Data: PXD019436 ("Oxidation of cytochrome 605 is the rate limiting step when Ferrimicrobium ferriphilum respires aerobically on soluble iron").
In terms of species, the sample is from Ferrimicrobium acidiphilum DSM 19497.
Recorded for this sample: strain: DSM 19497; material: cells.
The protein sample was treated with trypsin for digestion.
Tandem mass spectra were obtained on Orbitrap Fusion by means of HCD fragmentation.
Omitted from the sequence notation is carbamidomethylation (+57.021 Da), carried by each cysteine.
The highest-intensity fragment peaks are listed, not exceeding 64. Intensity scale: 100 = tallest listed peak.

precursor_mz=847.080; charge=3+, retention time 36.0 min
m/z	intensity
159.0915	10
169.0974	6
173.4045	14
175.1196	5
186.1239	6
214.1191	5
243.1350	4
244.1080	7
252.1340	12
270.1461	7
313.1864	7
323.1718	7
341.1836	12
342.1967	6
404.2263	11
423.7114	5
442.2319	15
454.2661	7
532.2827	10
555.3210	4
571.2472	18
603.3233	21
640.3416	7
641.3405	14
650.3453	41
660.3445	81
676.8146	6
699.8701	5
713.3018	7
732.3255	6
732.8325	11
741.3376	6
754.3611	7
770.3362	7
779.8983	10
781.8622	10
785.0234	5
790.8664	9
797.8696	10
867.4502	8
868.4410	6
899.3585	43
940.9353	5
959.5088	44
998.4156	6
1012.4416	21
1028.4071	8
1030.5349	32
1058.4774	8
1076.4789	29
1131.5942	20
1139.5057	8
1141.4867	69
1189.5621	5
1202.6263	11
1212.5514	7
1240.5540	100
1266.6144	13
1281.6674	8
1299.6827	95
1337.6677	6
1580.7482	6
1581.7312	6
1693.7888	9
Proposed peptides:
* IEHDSMGEIEVPATALWGAQTQR [99%]
Molecular formula: C109H171N31O37S | Theoretical neutral mass: 2538.2173 Da | Intensity explained: 70% | Cleavages seen: 14 of 22 | Protein's organism: Ferrimicrobium acidiphilum
Explained peaks: 1240.5540 [b11], 1299.6827 [y12], 660.3445 [y6], 1141.4867 [b10], 959.5088 [y8], 899.3585 [b8], 650.3453 [y12²⁺], 603.3233 [y5], 1012.4416 [b9], 1131.5942 [y10], 571.2472 [b10²⁺], 641.3405 [y12-H2O²⁺], 341.1836 [int PATA], 252.1340 [int PAT-H2O], 404.2263 [y3], 1202.6263 [y11], 532.2827 [y4], 159.0915 [imm. W], 781.8622 [b15-H2O²⁺], 790.8664 [b15²⁺], 1281.6674 [y12-H2O], 270.1461 [int PAT], 1212.5514 [a11], 244.1080 [int WG], 454.2661 [int PATAL], 169.0974 [int PA], 423.7114 [y7²⁺], 175.1196 [y1], 243.1350 [b2]